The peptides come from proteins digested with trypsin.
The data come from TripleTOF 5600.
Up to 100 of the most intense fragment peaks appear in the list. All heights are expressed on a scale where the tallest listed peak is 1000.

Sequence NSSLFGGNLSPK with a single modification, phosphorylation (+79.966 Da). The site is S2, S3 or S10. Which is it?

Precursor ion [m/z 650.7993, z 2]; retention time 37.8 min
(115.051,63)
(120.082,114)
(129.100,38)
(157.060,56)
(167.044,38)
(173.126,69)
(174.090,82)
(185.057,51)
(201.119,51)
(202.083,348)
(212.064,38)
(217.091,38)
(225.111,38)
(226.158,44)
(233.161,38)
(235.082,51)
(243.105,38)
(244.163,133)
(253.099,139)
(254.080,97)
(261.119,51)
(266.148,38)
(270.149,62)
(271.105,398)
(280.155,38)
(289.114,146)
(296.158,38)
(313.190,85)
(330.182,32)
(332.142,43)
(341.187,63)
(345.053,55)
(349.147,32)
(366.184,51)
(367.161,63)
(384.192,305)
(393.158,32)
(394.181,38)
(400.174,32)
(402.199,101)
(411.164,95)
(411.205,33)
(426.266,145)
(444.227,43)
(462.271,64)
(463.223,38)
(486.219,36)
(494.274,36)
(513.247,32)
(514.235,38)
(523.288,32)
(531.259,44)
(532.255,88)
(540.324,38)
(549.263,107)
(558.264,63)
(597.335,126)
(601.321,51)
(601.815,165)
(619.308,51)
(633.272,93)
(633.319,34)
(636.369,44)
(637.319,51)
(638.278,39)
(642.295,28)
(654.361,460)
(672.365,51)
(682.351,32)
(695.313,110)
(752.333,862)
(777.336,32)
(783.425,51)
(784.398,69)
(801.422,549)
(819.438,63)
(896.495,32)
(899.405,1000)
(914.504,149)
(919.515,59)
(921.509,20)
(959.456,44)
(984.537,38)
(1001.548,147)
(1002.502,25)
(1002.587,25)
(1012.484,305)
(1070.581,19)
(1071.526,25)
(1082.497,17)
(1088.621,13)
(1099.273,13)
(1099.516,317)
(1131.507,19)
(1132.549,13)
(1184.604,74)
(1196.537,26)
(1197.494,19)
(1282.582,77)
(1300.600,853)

The site of modification is S10; the peptide is NSSLFGGNLS(+79.97)PK. Evidence: y7 at 752.333, y8 at 899.405 and y9 at 1012.484. Fits S10. Does not fit S3. Modification at S10 explains b2 at 202.083, y7 at 752.333 and y8 at 899.405; modification at S2 does not.

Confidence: very strong
Peak identities: 899.41: y8 | 752.33: y7 | 801.42: y8-H3PO4 | 654.36: y7-H3PO4 | 271.11: b3-H2O | 202.08: b2 | 1099.52: y10 | 384.19: b4-H2O | 1012.48: y9 | 601.82: precursor-H3PO4 2+ | 914.50: y9-H3PO4 | 1001.55: y10-H3PO4 | 289.11: b3 | 426.27: y4-H3PO4 | 244.16: y2 | 597.34: y6-H3PO4 | 120.08: imm(F) | 695.31: y6 | 549.26: b5 | 402.20: b4 | 411.16: y3 | 313.19: y3-H3PO4 | 174.09: a2 | 115.05: int. GG | 185.06: b2-NH3 | 261.12: a3 | 531.26: b5-H2O | 959.46: b10-H3PO4 | 129.10: y1-H2O | 393.16: y3-H2O | 642.30: precursor-NH3 2+ | 1082.50: y10-NH3